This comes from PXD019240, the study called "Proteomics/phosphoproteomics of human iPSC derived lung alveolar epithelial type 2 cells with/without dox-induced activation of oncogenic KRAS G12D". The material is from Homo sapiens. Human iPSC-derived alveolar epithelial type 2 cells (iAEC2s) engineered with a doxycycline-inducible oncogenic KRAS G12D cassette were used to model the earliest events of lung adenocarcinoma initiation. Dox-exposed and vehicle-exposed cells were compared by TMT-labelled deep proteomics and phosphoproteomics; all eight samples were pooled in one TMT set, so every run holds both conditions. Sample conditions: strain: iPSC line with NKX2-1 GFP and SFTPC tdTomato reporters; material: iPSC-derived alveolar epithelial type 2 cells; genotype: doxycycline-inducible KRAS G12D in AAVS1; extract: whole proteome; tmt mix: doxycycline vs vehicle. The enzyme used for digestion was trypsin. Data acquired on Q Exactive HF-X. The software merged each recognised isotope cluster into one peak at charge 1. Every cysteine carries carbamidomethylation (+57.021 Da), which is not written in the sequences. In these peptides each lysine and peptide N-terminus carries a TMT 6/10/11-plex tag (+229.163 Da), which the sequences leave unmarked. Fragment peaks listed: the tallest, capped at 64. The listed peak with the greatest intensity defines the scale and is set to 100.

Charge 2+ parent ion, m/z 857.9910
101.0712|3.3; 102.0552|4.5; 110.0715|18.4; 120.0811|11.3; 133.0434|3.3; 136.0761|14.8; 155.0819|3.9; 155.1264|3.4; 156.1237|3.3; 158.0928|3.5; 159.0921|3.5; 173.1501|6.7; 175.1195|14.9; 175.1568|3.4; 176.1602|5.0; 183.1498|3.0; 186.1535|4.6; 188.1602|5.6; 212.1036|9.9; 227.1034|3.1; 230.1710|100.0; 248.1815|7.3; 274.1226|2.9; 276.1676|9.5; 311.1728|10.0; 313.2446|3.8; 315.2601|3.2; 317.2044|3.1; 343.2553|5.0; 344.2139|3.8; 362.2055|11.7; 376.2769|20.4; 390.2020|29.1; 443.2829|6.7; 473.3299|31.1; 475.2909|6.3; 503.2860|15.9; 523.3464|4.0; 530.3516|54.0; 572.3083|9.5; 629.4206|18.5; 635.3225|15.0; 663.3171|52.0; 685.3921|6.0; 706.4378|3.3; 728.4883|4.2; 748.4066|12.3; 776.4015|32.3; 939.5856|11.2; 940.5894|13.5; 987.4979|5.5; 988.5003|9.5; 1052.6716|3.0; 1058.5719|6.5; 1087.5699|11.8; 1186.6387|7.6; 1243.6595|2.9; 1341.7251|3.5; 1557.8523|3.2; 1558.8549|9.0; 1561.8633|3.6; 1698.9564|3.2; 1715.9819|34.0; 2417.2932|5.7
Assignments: 376.28 [y_1 +K]; 473.33 [y_2 +P]; 530.35 [y_3 +G]; 629.42 [y_4 +V]; 728.49 [y_5 +V]; 939.59 [y_7 +PN]; 1052.67 [y_8 +L]; 390.20 [b_1 +C]; 503.29 [b_2 +L]; 663.32 [b_3 +C]; 776.40 [b_4 +L]; 987.50 [b_6 +PN]; 362.21 [a_1]; 475.29 [a_2]; 635.32 [a_3]; 748.41 [a_4]; 155.08 [int GP]; 212.10 [int PN]; 274.12 [int LC]; 311.17 [int PNV]; 133.04 [imm(C(cam))]; 230.17 [cleaved tag]
Interpretation: CLCLPNVVGPK - firm
Formula: C70[13C]8H133N17[15N]2O19S2
Intensity explained: 61%
Backbone bonds with an ion: 9 of 10
Source protein: Laminin subunit beta-3 (LAMB3, Q13751)
Protein positions: 451-461
Species: Homo sapiens